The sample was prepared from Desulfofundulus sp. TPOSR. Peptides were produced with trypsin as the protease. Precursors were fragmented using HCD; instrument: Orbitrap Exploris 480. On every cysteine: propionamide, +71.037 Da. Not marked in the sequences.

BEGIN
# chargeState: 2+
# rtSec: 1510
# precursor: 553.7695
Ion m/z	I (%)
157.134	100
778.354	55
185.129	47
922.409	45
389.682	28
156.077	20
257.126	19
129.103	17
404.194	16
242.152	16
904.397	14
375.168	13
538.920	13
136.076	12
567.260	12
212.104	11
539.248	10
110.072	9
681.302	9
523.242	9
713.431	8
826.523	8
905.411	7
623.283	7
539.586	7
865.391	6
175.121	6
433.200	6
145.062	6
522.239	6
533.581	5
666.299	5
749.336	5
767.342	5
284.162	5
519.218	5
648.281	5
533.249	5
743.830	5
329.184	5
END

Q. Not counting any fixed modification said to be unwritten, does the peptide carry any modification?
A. Modifications to report: none.

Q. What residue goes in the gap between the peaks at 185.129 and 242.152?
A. Difference 57.023, in line with glycine (G) (residue mass 57.021).

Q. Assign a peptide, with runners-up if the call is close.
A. {"ALGSPNYFTH": "99%"}

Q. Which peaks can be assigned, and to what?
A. y1 = 156.077, y2 = 257.126, y3 = 404.194, y4 = 567.260, y5 = 681.302, y6 = 778.354, y6++ = 389.682, y7 = 865.391, y7++ = 433.200, y8 = 922.409, b2 = 185.129, b3 = 242.152, b4 = 329.184, y8-H2O = 904.397, a2 = 157.134, internal GS = 145.062, internal PN = 212.104, internal PNY = 375.168, internal PNYF = 522.239, internal PNYFT = 623.283, immonium H = 110.072, immonium Y = 136.076

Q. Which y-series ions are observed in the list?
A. y1, y2, y3, y4, y5, y6, y7 and y8.

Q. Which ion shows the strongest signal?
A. The ion observed at m/z 157.134 is a2. It represents the first 2 residues (AL), charge 1+, minus CO.

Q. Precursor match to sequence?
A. m/z (calc) = 553.7669; error = +4.7 ppm.